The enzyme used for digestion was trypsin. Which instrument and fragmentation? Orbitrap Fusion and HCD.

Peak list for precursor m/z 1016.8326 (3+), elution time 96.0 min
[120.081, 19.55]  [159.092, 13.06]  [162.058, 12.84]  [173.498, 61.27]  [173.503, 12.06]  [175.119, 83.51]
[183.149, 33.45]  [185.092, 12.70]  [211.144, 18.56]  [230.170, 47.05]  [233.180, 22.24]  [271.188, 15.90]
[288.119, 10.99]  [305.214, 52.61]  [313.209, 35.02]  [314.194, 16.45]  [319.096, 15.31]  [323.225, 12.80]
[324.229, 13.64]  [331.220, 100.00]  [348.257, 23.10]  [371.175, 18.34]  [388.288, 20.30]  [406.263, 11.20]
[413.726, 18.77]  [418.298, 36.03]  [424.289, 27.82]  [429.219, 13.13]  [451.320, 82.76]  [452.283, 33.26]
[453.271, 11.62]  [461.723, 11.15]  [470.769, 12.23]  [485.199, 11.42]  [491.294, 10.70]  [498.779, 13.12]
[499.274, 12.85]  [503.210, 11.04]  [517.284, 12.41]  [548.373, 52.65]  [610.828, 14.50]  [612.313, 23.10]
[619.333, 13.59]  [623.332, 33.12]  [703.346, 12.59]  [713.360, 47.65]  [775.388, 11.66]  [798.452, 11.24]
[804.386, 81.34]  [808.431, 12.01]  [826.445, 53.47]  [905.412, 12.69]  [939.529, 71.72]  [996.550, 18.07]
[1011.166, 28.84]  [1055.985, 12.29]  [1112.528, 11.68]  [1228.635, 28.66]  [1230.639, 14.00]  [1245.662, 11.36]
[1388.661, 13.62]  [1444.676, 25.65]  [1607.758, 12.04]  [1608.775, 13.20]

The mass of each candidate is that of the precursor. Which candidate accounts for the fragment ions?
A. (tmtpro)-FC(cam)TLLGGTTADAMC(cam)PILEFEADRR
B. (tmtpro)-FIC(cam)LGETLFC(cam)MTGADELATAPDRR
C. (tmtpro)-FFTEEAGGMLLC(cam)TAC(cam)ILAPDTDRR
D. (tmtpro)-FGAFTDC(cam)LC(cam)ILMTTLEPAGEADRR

Candidate A, (tmtpro)-FC(cam)TLLGGTTADAMC(cam)PILEFEADRR. The b and y ions that match come to 15 for A, 3 for B, 3 for C and 5 for D.

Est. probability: 0.99
What each peak is: 120.081 imm(F); 175.119 y1; 183.149 internal PI-CO; 211.144 internal PI; 288.119 internal TAD; 305.214 whole tag; 313.209 y2-H2O; 314.194 y2-NH3; 324.229 internal PIL; 331.220 y2; 371.175 internal C(cam)PI; 424.289 a1; 429.219 y3-NH3; 452.283 b1; 453.271 internal PILE; 461.723 y7++; 499.274 y4-H2O; 517.284 y4; 612.313 b2; 623.332 y10++; 703.346 y11++; 713.360 b3; 775.388 y6-H2O; 798.452 a4; 804.386 y13++; 808.431 b4-H2O; 826.445 b4; 905.412 y7-NH3; 939.529 b5; 996.550 b6; 1011.166 precursor-NH3+++; 1228.635 y10-NH3; 1245.662 y10; 1388.661 y11-NH3; 1607.758 y13; 1608.775 y13 M+1